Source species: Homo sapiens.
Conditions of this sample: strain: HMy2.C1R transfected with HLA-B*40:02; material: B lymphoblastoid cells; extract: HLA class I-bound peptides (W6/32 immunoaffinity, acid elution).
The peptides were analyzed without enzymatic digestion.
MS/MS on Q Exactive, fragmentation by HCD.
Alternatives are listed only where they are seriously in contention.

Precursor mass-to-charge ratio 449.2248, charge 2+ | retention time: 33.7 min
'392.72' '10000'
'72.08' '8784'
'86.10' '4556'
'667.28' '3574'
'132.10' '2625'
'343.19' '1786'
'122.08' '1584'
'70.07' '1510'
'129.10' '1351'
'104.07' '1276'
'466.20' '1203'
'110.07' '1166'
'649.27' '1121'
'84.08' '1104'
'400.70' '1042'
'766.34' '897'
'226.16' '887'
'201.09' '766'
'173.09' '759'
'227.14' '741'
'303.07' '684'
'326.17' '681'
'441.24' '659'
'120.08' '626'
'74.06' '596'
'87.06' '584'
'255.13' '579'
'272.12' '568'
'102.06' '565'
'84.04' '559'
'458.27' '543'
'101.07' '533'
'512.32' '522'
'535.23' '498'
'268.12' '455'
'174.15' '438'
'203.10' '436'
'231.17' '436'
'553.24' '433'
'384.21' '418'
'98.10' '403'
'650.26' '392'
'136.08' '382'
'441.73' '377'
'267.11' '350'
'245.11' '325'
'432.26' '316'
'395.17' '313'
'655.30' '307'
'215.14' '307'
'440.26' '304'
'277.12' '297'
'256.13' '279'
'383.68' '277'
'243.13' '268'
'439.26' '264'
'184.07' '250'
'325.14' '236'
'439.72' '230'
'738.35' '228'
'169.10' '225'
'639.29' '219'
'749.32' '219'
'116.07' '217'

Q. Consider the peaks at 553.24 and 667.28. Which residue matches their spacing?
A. The distance between the peaks is 114.04, which fits the residue mass of asparagine (N), 114.04.

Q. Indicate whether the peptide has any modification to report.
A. No, none to report.

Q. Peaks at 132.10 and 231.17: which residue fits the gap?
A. The gap amounts to 99.07; the matching residue is valine (V) at residue mass 99.07.

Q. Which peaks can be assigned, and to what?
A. 132.10 -> y1 +L; 231.17 -> y2 +V; 267.11 -> b2 +HE; 395.17 -> b3 +Q; 466.20 -> b4 +A; 553.24 -> b5 +S; 277.12 -> b5(2+); 667.28 -> b6 +N; 766.34 -> b7 +V; 383.68 -> b7(2+); 535.23 -> b5-H2O; 268.12 -> b5-H2O(2+); 649.27 -> b6-H2O; 650.26 -> b6-NH3; 325.14 -> b6-H2O(2+); 749.32 -> b7-NH3; 639.29 -> a6; 72.08 -> immonium V; 84.04 -> immonium E-H2O; 86.10 -> immonium L/I; 87.06 -> immonium N; 101.07 -> immonium Q; 102.06 -> immonium E; 110.07 -> immonium H

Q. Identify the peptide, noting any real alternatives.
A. HEQASNVL
Probability correct: 99%